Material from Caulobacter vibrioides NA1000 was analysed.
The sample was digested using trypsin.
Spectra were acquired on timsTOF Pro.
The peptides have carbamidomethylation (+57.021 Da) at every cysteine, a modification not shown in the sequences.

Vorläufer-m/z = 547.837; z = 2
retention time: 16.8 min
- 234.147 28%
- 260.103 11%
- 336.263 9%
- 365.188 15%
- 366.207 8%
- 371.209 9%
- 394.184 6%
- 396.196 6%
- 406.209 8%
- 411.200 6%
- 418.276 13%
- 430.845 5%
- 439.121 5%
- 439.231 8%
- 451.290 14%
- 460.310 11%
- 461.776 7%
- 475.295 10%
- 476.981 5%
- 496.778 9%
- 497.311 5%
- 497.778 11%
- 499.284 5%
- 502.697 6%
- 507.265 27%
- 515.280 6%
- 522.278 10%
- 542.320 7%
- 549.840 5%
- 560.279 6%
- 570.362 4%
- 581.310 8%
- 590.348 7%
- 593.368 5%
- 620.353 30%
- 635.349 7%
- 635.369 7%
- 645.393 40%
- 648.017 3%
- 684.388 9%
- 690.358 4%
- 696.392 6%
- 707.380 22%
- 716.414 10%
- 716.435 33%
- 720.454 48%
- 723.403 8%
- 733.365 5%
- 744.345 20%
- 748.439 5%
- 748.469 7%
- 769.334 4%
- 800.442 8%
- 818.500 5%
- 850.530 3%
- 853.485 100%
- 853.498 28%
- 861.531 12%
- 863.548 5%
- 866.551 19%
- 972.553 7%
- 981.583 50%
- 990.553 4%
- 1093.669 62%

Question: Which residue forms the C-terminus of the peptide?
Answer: Lysine, symbol K.

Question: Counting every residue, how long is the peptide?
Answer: 10 amino acid residues.

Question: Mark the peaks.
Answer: y2 +SK (234.147); y4 +LI (460.310); y6 +GQ (645.393); y7 +A (716.435); y8 +H (853.485); y9 +K (981.583); b6 (635.369); b7 +L (748.439); b8 +I (861.531); y5-H2O (570.362); b7-NH3^2 (366.207); a7 (720.454); HAGQ internal (394.184)

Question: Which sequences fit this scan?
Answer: LKHAGQLISK
Conf.: firm, 99%
Next best: none found

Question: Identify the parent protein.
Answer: Low-specificity L-threonine aldolase (CCNA_03190, A0A0H3CBP0), residues 232 to 241.